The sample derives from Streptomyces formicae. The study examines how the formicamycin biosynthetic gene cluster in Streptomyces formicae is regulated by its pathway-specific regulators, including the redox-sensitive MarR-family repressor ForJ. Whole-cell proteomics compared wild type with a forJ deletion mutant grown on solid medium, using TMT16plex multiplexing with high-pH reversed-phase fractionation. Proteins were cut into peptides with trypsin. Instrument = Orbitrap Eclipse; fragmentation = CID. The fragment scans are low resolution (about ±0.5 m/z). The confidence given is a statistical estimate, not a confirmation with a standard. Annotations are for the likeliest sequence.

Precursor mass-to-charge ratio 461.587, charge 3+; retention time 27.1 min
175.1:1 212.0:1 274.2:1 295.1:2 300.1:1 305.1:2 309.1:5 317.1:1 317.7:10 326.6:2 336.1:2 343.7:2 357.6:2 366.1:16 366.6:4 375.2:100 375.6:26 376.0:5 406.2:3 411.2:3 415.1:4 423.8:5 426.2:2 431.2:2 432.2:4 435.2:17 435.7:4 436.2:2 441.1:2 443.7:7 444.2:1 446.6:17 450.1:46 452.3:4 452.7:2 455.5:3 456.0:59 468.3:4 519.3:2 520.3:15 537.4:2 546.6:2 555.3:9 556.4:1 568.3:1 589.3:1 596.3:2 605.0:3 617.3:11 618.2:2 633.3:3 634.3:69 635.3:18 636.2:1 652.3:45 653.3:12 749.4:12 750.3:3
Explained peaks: y6-H2O++ or b3++ at 317.7; y7-H2O++ or b4++ at 366.1; y7++ at 375.2; y3 at 411.2; y8++ at 432.2; precursor-H2O+++ at 456.0; y4 at 468.3; b2 at 520.3; y5 at 555.3; y5 isotope at 556.4; b9++ at 605.0; b3-NH3 at 617.3; b3-NH3 isotope at 618.2; b3 at 634.3; b3 isotope at 635.3; y6 at 652.3; y6 isotope at 653.3; y7 at 749.4; y7 isotope at 750.3
ID: (tmtpro)-TNNPPSGHVR - 99%
Modifications: a TMTpro tag on the N-terminus; Elemental formula: C52[13C]7H96N18[15N]2O18; Order taken from the database: T1-N2, H8-V9